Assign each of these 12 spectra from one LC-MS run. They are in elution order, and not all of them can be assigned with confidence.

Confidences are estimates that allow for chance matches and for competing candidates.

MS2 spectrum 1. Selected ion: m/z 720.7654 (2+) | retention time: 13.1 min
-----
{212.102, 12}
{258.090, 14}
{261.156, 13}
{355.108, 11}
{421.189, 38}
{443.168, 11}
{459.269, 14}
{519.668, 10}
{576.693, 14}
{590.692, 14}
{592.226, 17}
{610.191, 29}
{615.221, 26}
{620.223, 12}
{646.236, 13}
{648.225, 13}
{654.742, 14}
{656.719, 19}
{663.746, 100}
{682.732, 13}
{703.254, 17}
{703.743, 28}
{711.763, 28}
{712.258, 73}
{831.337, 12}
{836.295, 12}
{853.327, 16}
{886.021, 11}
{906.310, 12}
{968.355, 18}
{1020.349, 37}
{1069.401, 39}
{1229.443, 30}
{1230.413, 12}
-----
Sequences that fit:
1. NPC[+57.0215]TDGTHDC[+57.0215]NK with a sodium ion in place of a proton (+21.982 Da) (unlocalised) (prob. 90%)
Matched peaks:
261.156,y2+ +NK
421.189,y3+ +C[+57.0215]
831.337,y7+
968.355,y8+ +D[+21.9819]
1069.401,y9+ +T
1229.443,y10+ +C[+57.0215]
615.221,y10++
663.746,y11++ +P
212.102,b2+ +NP
610.191,b5+ +C[+57.0215]TD[+21.9819]
1020.349,b9+
590.692,b10++ +C[+57.0215]
654.742,y11-H2O++
355.108,b3-NH3+
711.763,precursor-H2O++
712.258,precursor-NH3++
258.090,internal PC[+57.0215]

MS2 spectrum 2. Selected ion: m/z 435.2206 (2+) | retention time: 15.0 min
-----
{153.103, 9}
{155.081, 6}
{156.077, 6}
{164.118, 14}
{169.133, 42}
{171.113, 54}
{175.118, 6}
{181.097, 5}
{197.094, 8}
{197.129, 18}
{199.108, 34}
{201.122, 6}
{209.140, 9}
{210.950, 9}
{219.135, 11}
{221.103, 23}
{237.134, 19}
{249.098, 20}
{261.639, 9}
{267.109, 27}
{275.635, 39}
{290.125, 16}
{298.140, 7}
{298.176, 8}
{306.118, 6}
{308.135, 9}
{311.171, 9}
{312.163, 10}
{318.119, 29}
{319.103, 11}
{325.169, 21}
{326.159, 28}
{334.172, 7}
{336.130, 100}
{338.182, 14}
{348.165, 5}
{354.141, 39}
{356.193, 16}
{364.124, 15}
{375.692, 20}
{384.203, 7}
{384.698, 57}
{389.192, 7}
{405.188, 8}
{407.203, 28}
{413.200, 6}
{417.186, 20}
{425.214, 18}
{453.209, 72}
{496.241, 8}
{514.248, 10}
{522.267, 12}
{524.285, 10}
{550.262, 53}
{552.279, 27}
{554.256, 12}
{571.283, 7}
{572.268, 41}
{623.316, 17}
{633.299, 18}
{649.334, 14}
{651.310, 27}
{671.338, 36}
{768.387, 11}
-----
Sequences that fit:
1. TPVSEHVT (prob. 99%)
Mods: none
Precursor error: -2.8 ppm
Bonds covered: 6 of 7
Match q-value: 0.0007
Matched peaks:
219.135,y2+ +VT
356.193,y3+ +H
572.268,y5+ +SE
671.338,y6+ +V
768.387,y7+ +P
384.698,y7++
199.108,b2+ +TP
298.176,b3+ +V
514.248,b5+ +SE
651.310,b6+ +H
326.159,b6++
375.692,b7++ +V
201.122,y2-H2O+
338.182,y3-H2O+
554.256,y5-H2O+
181.097,b2-H2O+
496.241,b5-H2O+
633.299,b6-H2O+
171.113,a2+
623.316,a6+
336.130,internal SEH-H2O
354.141,internal SEH
413.200,internal PVSE
453.209,internal VSEH
550.262,internal PVSEH
649.334,internal PVSEHV

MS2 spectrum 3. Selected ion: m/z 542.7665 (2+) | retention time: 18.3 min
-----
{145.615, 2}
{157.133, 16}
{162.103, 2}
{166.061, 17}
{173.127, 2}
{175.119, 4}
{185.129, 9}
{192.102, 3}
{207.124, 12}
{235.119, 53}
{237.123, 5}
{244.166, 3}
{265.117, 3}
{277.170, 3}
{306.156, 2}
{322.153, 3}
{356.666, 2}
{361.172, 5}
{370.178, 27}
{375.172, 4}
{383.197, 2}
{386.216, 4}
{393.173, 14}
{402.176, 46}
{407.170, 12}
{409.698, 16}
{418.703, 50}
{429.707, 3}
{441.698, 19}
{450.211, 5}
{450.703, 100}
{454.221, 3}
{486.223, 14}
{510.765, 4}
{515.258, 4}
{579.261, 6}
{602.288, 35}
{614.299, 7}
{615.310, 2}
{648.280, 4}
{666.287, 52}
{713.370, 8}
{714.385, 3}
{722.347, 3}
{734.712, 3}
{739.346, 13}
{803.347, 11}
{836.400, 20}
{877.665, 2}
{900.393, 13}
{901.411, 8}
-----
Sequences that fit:
1. LAPHSEQM[+15.9949]R (prob. 90%)
Mods: oxidation on M8
Precursor error: +4.9 ppm
Bonds covered: 8 of 8
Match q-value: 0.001
Matched peaks:
175.119,y1+ +R
322.153,y2+ +M[+15.9949]
450.211,y3+ +Q
579.261,y4+ +E
666.287,y5+ +S
803.347,y6+ +H
402.176,y6++
900.393,y7+ +P
450.703,y7++
486.223,y8++ +A
185.129,b2+ +LA
386.216,y3-CH4SO+
515.258,y4-CH4SO+
602.288,y5-CH4SO+
648.280,y5-H2O+
739.346,y6-CH4SO+
370.178,y6-CH4SO++
393.173,y6-H2O++
836.400,y7-CH4SO+
418.703,y7-CH4SO++
441.698,y7-H2O++
454.221,y8-CH4SO++
157.133,a2+
510.765,precursor-CH4SO++
207.124,internal PH-CO
235.119,internal PH
306.156,internal APH

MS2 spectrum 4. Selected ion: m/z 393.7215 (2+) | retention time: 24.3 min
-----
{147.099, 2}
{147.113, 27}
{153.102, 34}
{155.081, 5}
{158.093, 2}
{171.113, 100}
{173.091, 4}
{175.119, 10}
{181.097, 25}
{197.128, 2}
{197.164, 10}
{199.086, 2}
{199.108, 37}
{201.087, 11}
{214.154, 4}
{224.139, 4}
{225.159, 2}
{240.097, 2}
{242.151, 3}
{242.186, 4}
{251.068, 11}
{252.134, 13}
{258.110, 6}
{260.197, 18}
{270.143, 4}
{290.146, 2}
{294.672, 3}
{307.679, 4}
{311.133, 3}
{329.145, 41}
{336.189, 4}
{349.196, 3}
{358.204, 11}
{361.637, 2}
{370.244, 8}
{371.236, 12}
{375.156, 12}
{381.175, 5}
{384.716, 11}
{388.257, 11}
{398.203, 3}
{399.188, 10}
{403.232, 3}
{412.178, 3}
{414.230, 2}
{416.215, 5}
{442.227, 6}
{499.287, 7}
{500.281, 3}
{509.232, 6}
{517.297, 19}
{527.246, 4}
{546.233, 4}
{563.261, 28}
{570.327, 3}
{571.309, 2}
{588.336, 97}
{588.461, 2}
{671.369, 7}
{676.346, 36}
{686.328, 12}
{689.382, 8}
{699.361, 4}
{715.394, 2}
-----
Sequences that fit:
1. [+26.0157]-ATAEQLK (prob. 85%)
Mods: an acetaldehyde adduct on the N-terminus
Precursor error: +0.2 ppm
Bonds covered: 6 of 6
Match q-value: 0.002
Matched peaks:
147.113,y1+ +K
260.197,y2+ +L
388.257,y3+ +Q
517.297,y4+ +E
588.336,y5+ +A
294.672,y5++
689.382,y6+ +T
199.108,b2+ +[+26.0157]-AT
270.143,b3+ +A
399.188,b4+ +E
527.246,b5+ +Q
242.186,y2-H2O+
370.244,y3-H2O+
499.287,y4-H2O+
570.327,y5-H2O+
571.309,y5-NH3+
671.369,y6-H2O+
336.189,y6-H2O++
181.097,b2-H2O+
252.134,b3-H2O+
381.175,b4-H2O+
509.232,b5-H2O+
171.113,a2+
242.151,a3+
384.716,precursor-H2O++
155.081,internal TA-H2O
173.091,internal TA
201.087,internal AE
240.097,internal EQ-H2O
258.110,internal EQ
311.133,internal AEQ-H2O
329.145,internal AEQ
442.227,internal AEQL

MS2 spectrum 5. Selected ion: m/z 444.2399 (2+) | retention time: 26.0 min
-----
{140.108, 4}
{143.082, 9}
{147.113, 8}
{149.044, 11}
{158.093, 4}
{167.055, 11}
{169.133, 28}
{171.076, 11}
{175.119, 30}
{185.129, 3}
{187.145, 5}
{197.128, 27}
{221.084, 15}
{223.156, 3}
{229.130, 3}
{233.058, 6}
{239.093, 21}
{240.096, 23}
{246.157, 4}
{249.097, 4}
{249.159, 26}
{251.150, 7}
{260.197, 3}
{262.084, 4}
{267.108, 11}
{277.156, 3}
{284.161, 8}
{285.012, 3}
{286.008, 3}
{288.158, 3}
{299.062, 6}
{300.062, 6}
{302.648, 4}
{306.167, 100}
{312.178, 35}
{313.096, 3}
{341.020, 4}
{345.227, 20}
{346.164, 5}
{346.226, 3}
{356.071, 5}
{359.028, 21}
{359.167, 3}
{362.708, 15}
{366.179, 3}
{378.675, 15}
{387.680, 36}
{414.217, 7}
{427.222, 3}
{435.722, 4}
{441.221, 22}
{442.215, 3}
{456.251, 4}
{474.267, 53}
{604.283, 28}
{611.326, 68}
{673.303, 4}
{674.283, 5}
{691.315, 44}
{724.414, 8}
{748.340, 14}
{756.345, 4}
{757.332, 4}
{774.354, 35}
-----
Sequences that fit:
1. YLHEVAR (prob. 99%)
Mods: none
Precursor error: -1.0 ppm
Bonds covered: 6 of 6
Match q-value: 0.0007
Matched peaks:
175.119,y1+ +R
246.157,y2+ +A
345.227,y3+ +V
474.267,y4+ +E
611.326,y5+ +H
306.167,y5++
724.414,y6+ +L
362.708,y6++
277.156,b2+ +YL
414.217,b3+ +H
158.093,y1-NH3+
229.130,y2-NH3+
456.251,y4-H2O+
249.159,a2+
435.722,precursor-NH3++
366.179,internal HEV

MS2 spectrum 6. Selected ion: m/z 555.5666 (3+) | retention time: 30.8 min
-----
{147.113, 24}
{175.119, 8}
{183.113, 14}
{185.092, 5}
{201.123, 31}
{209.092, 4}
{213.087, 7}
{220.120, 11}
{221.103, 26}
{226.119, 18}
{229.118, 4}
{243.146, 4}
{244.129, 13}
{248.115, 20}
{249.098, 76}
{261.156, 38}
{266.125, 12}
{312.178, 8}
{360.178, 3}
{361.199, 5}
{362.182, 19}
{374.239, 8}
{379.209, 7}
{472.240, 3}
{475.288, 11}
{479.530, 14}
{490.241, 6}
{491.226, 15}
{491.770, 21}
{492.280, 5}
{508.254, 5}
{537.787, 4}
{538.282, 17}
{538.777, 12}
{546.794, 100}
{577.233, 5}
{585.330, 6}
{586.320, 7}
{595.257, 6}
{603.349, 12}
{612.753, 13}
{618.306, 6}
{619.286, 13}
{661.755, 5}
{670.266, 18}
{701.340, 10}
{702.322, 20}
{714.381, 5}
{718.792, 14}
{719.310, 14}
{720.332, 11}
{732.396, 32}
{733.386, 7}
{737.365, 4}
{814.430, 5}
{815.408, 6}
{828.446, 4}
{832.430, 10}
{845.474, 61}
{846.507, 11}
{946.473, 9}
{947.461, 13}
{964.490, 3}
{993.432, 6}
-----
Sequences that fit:
1. EVPDAC[+57.0215]FNHN[-17.0265]GEHR (prob. 30%)
2. EVPDAC[+57.0215]FN[-17.0265]HNGEHR (prob. 5%)
The doubt is over which residue is modified.
Matched peaks for the first candidate:
175.119,y1+ +R
312.178,y2+ +H
595.257,y5+ +N[-17.0265]GE
993.432,y8+ +FNH
577.233,y9++ +C[+57.0215]
670.266,y11++ +DA
718.792,y12++ +P
479.530,y12+++
229.118,b2+ +EV
661.755,y11-NH3++
201.123,a2+

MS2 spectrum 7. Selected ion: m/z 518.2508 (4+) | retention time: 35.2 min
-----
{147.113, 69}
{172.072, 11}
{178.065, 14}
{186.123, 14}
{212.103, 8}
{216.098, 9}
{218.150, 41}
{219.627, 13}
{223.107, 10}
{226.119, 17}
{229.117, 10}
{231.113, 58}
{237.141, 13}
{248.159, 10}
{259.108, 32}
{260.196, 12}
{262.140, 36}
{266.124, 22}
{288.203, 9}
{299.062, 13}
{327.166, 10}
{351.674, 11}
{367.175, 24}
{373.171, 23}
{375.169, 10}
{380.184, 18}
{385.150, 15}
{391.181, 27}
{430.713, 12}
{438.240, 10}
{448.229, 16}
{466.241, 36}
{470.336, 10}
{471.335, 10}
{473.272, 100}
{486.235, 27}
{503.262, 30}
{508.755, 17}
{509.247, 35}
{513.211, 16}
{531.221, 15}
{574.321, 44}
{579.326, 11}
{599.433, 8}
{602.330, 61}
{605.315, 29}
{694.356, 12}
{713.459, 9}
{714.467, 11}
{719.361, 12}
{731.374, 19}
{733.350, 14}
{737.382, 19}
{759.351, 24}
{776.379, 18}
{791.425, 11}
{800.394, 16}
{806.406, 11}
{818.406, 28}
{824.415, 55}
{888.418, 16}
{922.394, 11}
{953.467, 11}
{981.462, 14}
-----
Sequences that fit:
1. HQTVLDNTEGKNPAEW[+31.9898]AK (prob. 35%)
Matched peaks:
147.113,y1+ +K
218.150,y2+ +A
733.350,y6+
266.124,b2+ +HQ
367.175,b3+ +T
466.241,b4+ +V
579.326,b5+ +L
694.356,b6+ +D
448.229,b4-H2O+

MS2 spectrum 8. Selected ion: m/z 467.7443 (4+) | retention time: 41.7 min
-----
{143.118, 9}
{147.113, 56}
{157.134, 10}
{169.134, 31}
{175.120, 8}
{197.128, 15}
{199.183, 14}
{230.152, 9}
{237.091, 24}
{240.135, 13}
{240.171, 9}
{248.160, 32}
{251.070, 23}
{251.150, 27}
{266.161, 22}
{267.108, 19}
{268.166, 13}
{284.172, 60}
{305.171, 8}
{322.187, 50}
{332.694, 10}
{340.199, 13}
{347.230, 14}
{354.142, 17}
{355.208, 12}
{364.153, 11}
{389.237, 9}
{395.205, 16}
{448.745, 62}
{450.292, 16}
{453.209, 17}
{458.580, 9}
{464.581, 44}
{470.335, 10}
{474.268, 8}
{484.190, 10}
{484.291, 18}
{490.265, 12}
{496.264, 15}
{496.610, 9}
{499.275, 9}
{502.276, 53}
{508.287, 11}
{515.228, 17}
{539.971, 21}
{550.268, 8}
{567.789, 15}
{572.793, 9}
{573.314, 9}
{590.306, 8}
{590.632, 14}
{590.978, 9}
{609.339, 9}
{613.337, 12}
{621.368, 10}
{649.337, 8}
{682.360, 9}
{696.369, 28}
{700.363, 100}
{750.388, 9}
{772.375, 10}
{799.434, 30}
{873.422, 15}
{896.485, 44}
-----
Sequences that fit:
1. VC[+47.9847]LLHEKTPVSEHVTK (prob. 90%)
Mods: trioxidation on C2
Precursor error: -1.5 ppm
Bonds covered: 13 of 15
Matched peaks:
147.113,y1+ +K
248.160,y2+ +T
347.230,y3+ +V
484.291,y4+ +H
613.337,y5+ +E
700.363,y6+ +S
799.434,y7+ +V
896.485,y8+ +P
448.745,y8++
499.275,y9++ +T
696.369,y12++ +HEK
464.581,y12+++
502.276,y13+++ +L
539.971,y14+++ +L
590.306,y15+++ +C[+47.9847]
251.070,b2+ +VC[+47.9847]
364.153,b3+ +L
230.152,y2-H2O+
682.360,y6-H2O+
490.265,y9-H2O++
169.134,internal PV-CO
197.128,internal PV
251.150,internal LH
267.108,internal HE
354.142,internal SEH
395.205,internal HEK
453.209,internal VSEH
508.287,internal LHEK
515.228,internal C[+47.9847]LLH

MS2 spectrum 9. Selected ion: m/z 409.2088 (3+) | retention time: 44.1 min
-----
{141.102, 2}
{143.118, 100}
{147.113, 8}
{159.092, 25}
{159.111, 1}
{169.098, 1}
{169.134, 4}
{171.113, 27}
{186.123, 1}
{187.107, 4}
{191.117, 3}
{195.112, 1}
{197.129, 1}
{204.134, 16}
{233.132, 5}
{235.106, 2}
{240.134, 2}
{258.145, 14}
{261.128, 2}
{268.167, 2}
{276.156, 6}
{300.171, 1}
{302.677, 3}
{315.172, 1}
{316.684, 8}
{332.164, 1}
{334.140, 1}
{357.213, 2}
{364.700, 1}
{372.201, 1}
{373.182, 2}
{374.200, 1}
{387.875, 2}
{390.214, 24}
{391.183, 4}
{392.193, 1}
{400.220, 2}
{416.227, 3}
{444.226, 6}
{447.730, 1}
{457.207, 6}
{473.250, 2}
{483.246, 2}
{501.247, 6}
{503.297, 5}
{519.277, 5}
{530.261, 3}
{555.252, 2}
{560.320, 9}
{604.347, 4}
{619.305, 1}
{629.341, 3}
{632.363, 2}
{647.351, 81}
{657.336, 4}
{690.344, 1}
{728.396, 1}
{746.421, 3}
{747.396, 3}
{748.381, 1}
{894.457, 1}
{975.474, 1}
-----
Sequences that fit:
1. M[+15.9949]LAFDLKDEK (prob. 90%)
Mods: oxidation on M1
Precursor error: -1.2 ppm
Bonds covered: 8 of 9
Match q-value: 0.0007
Matched peaks:
147.113,y1+ +K
276.156,y2+ +E
391.183,y3+ +D
519.277,y4+ +K
632.363,y5+ +L
316.684,y5++
747.396,y6+ +D
374.200,y6++
894.457,y7+ +F
447.730,y7++
483.246,y8++ +A
261.128,b2+ +M[+15.9949]L
332.164,b3+ +A
258.145,y2-H2O+
197.129,b2-CH4SO+
268.167,b3-CH4SO+
530.261,b5-CH4SO+
233.132,a2+
387.875,precursor-CH4SO+++

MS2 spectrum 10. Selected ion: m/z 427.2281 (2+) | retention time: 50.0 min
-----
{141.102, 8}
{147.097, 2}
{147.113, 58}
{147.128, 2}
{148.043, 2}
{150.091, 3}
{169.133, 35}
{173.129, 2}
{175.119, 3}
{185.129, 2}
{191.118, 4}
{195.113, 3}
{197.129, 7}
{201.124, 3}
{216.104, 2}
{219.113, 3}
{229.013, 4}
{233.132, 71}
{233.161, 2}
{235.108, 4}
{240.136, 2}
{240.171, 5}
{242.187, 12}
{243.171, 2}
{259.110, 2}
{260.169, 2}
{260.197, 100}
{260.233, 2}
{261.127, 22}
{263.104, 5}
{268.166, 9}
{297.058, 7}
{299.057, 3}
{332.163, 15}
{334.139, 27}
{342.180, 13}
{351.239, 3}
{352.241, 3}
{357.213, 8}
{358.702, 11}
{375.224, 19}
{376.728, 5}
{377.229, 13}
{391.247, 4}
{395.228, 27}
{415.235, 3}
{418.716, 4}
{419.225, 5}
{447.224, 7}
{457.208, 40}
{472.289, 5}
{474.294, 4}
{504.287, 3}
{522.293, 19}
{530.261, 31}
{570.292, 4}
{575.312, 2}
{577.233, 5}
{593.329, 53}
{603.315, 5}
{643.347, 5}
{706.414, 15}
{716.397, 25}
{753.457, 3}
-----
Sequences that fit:
1. M[+15.9949]LAFDLK (prob. 99%)
Mods: oxidation on M1
Precursor error: +0.1 ppm
Bonds covered: 6 of 6
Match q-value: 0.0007
Matched peaks:
147.113,y1+ +K
260.197,y2+ +L
375.224,y3+ +D
522.293,y4+ +F
593.329,y5+ +A
706.414,y6+ +L
261.127,b2+ +M[+15.9949]L
332.163,b3+ +A
242.187,y2-H2O+
243.171,y2-NH3+
357.213,y3-H2O+
504.287,y4-H2O+
197.129,b2-CH4SO+
268.166,b3-CH4SO+
415.235,b4-CH4SO+
530.261,b5-CH4SO+
643.347,b6-CH4SO+
233.132,a2+
395.228,precursor-CH4SO++
418.716,precursor-NH3++
185.129,internal LA
191.118,internal AF-CO
219.113,internal AF
235.108,internal FD-CO
263.104,internal FD
334.139,internal AFD
447.224,internal LAFD

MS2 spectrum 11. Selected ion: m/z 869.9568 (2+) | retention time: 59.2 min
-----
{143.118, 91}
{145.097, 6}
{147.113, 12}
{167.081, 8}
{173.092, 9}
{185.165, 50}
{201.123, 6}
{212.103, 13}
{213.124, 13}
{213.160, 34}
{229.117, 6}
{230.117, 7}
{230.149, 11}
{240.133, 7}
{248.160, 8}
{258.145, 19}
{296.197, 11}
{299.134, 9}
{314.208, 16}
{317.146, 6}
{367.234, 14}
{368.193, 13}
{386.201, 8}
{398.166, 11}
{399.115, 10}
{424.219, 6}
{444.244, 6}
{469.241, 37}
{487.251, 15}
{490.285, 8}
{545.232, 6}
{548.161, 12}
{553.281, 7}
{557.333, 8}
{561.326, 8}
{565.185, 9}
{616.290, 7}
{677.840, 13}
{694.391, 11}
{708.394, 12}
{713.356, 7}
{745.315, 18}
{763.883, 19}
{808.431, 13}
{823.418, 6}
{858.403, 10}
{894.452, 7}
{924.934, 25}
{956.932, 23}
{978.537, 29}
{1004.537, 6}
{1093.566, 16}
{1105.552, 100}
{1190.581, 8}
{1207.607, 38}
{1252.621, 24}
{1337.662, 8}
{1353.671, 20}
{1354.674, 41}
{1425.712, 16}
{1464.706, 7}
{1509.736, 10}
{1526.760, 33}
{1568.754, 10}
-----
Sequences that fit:
1. VITAFNDGLNHLD[-18.0106]SLK (prob. 50%)
2. VITAFNDGLNHLDS[-18.0106]LK (prob. 40%)
The doubt is over which residue is modified.
Matched peaks for the first candidate:
147.113,y1+ +K
444.244,y4+ +D[-18.0106]SL
557.333,y5+ +L
694.391,y6+ +H
808.431,y7+ +N
978.537,y9+ +GL
1093.566,y10+ +D
1207.607,y11+ +N
1354.674,y12+ +F
677.840,y12++
1425.712,y13+ +A
713.356,y13++
1526.760,y14+ +T
763.883,y14++
213.160,b2+ +VI
314.208,b3+ +T
1190.581,y11-NH3+
1509.736,y14-NH3+
296.197,b3-H2O+
367.234,b4-H2O+
185.165,a2+

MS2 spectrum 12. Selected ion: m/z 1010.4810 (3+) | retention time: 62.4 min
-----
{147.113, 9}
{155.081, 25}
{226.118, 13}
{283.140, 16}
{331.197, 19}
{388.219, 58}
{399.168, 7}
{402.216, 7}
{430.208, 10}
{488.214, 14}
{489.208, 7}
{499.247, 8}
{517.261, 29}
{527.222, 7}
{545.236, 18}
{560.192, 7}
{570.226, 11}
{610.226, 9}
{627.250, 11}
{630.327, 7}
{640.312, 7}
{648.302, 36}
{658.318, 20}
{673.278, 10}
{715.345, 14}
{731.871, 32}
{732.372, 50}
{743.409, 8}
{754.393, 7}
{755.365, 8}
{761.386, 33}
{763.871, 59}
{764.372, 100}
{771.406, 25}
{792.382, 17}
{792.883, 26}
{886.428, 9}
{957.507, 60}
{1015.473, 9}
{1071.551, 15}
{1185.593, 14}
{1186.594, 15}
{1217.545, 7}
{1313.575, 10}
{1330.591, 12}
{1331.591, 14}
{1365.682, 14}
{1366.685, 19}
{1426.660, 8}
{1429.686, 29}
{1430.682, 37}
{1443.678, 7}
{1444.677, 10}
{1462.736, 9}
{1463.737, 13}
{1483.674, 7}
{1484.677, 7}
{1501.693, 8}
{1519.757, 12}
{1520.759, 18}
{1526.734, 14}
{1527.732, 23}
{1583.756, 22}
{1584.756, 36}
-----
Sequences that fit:
1. GPQFDLIDESNNIGPPM[+15.9949]NNPVLMEGPSK via the M+3 peak (prob. 90%)
2. GPQFDLIDESNNIGPP[+15.9949]MNNPVLMEGPSK via the M+3 peak (prob. 5%)
The doubt is over which residue is modified.
Mods: oxidation on M17
Bonds covered: 21 of 27
Matched peaks for the first candidate:
147.113,y1+ +K
331.197,y3+ +PS
388.219,y4+ +G
517.261,y5+ +E
648.302,y6+ +M
761.386,y7+ +L
957.507,y9+ +PV
1071.551,y10+ +N
1185.593,y11+ +N
1429.686,y13+ +PM[+15.9949]
715.345,y13++
1526.734,y14+ +P
763.871,y14++
1583.756,y15+ +G
792.382,y15++
155.081,b2+ +GP
283.140,b3+ +Q
430.208,b4+ +F
545.236,b5+ +D
658.318,b6+ +L
771.406,b7+ +I
886.428,b8+ +D
1015.473,b9+ +E
1330.591,b12+ +SNN
1443.678,b13+ +I
499.247,y5-H2O+
1365.682,y13-CH4SO+
1462.736,y14-CH4SO+
731.871,y14-CH4SO++
755.365,y14-NH3++
1519.757,y15-CH4SO+
527.222,b5-H2O+
640.312,b6-H2O+
1313.575,b12-NH3+
1426.660,b13-NH3+
1483.674,b14-NH3+
402.216,a4+
630.327,a6+
743.409,a7+
226.118,internal PQ
399.168,internal GPPM[+15.9949]
488.214,internal PQFD
732.372,y14-CH4SO++ iso1
764.372,y14++ iso1
792.883,y15++ iso1
1186.594,y11+ iso1
1331.591,b12+ iso1
1366.685,y13-CH4SO+ iso1
1430.682,y13+ iso1
1444.677,b13+ iso1
1463.737,y14-CH4SO+ iso1
1484.677,b14-NH3+ iso1
1520.759,y15-CH4SO+ iso1
1527.732,y14+ iso1
1584.756,y15+ iso1

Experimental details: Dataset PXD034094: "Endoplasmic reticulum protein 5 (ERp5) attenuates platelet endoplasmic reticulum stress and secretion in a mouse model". The analysed material came from Mus musculus. Sample details: genotype: wild type; material: platelet releasate; treatment: thrombin 0.5 U/ml; time: 5 min; sex: male. Proteolytic enzyme: trypsin. The spectra come from Q Exactive HF, and fragmentation was by HCD.